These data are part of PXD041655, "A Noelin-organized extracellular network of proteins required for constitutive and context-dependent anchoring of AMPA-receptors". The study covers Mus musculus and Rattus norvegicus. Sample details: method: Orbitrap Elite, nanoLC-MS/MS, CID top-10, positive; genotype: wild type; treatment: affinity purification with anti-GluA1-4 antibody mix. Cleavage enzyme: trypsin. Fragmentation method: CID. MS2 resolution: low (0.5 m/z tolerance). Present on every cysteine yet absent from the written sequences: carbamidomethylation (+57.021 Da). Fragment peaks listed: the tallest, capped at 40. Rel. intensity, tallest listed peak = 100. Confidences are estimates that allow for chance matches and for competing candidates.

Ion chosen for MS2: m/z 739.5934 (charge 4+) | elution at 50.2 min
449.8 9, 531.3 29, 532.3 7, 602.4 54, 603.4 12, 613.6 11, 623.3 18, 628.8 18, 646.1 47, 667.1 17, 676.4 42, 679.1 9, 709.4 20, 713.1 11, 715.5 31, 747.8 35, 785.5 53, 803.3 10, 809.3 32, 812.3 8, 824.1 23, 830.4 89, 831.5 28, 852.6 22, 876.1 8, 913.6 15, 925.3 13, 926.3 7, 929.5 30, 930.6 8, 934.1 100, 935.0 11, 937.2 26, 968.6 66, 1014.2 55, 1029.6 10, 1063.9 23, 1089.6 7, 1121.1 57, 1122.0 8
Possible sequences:
- KNHEM[Oxidation]LEGNERYEGYCVDLAAEIAK | 98%
Modified residues: oxidation on M5
Precursor error: -3.2 ppm
Bond coverage: 11 of 24
Fragment matches: 449.8 [b7++] | 531.3 [y5+] | 532.3 [y5+ iso1] | 602.4 [y6+] | 603.4 [y6+ iso1] | 676.4 [b16+++] | 709.4 [b17+++] | 715.5 [y7+] | 747.8 [b18+++] | 785.5 [b19+++] | 809.3 [b20+++] | 824.1 [b13++] | 830.4 [y8+] | 831.5 [y8+ iso1] | 852.6 [b14++] | 876.1 [b22+++] | 913.6 [b23+++] | 929.5 [y9+] | 930.6 [y9+ iso1] | 934.1 [b15++] | 1014.2 [b16++] | 1029.6 [y18++] | 1063.9 [b17++] | 1089.6 [y10+] | 1121.1 [b18++]